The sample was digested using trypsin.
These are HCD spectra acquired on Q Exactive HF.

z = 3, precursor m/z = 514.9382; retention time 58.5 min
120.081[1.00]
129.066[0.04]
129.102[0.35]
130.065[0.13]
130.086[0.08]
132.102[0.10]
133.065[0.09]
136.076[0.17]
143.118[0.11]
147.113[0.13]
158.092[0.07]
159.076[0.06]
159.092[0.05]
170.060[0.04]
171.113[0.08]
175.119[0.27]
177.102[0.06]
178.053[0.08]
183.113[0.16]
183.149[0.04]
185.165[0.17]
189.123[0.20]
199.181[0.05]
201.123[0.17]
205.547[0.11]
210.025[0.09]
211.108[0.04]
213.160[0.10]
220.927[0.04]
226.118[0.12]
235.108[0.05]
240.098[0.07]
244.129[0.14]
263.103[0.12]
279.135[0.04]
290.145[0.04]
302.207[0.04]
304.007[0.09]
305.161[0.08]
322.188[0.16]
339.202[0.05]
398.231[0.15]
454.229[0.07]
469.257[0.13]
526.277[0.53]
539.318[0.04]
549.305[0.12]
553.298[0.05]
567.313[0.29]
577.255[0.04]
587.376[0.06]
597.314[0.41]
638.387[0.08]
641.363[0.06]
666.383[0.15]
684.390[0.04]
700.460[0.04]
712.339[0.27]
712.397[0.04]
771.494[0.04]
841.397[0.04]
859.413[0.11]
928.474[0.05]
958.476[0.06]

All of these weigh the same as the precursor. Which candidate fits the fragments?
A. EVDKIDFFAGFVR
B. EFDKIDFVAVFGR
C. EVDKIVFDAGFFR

Best fit: C
b and y ions matched to peaks: 3 for A, 3 for B and 9 for C.

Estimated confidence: very high
Fragment matches: 120.081 = imm F; 129.066 = AG internal; 158.092 = y1-NH3; 175.119 = y1; 185.165 = IV-CO internal; 201.123 = a2; 211.108 = b2-H2O; 213.160 = IV internal; 235.108 = FD-CO internal; 244.129 = DK internal; 263.103 = FD internal; 305.161 = y2-NH3; 322.188 = y2; 454.229 = b4-H2O; 469.257 = y3; 526.277 = y4; 567.313 = b5-H2O; 597.314 = y5; 666.383 = b6-H2O; 684.390 = b6; 712.339 = y6; 841.397 = y7-H2O; 859.413 = y7; 928.474 = b8-H2O; 958.476 = y8